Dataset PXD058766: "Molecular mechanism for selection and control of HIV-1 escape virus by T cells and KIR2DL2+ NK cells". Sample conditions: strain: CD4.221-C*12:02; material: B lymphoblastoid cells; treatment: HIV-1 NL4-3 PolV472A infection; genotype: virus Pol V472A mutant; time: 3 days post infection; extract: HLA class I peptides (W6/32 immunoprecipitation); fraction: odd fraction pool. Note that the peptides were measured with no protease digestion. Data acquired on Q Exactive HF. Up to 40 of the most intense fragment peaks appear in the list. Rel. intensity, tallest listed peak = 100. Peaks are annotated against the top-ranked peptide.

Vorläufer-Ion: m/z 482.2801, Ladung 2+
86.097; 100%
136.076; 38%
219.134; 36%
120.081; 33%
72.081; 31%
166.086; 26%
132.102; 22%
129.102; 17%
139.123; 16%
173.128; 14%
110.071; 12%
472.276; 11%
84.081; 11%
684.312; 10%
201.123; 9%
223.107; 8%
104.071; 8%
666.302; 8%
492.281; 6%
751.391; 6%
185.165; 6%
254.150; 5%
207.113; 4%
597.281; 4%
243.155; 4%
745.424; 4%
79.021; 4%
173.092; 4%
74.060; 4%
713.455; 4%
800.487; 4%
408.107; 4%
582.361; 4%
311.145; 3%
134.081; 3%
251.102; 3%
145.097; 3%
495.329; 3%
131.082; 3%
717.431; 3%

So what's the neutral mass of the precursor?
The calculation (m/z − 1.00728) × 2 returns 962.546 Da.

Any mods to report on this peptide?
No.

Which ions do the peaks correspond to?
y1 at 132.102, y2 at 219.134, y5 at 472.276, y7 at 713.455, y8 at 800.487, b2 at 251.102, b4 at 492.281, b7 at 745.424, y2-H2O at 201.123, a2 at 223.107, a7 at 717.431, PGV internal at 254.150, Imm-V at 72.081, Imm-K-NH3 at 84.081, Imm-L/I at 86.097, Imm-Y at 136.076

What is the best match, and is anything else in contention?
  YSKLPGVSL (confident, 99%)